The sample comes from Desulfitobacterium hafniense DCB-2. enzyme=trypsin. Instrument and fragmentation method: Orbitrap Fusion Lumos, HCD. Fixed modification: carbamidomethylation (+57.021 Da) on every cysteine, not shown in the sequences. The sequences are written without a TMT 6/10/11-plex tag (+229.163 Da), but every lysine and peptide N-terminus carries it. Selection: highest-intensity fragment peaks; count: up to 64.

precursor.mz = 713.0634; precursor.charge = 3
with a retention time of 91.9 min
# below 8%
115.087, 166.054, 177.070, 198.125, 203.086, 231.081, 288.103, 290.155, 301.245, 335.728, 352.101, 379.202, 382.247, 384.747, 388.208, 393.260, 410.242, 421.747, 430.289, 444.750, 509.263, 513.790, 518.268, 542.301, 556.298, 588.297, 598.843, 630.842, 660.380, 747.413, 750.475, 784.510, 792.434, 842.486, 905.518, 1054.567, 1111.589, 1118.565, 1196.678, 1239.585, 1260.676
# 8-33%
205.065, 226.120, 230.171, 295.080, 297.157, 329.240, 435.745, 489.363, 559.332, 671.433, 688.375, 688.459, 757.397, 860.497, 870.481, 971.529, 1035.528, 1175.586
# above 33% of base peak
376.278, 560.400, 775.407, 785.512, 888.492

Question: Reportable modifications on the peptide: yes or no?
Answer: Yes, record oxidation on M7 and oxidation on M8.

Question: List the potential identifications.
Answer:
1) VTEESLM[Oxidation]M[Oxidation]GIPQAIK, near certain

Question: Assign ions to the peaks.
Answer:
177.07 M[Oxidation]G-CO internal
198.13 PQ-CO internal
205.07 M[Oxidation]G internal
226.12 PQ internal
230.17 tag ion
295.08 M[Oxidation]M[Oxidation] internal
297.16 PQA internal
301.25 a1
329.24 b1
352.10 M[Oxidation]M[Oxidation]G internal
376.28 y1
384.75 y5-NH3++
393.26 y5++
410.24 IPQA internal
430.29 b2
489.36 y2
559.33 b3
560.40 y3
660.38 a4
671.43 y4-NH3
688.38 b4
688.46 y4
747.41 a5
757.40 b5-H2O
775.41 b5
785.51 y5
860.50 a6
870.48 b6-H2O
888.49 b6
971.53 b7-CH4SO
1035.53 b7
1118.57 b8-CH4SO
1175.59 b9-CH4SO
1239.59 b9

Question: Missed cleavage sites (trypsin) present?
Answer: Zero.

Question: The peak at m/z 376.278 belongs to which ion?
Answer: The peak at m/z 376.278 comes from y1, that is, the last residue (K), charge 1+.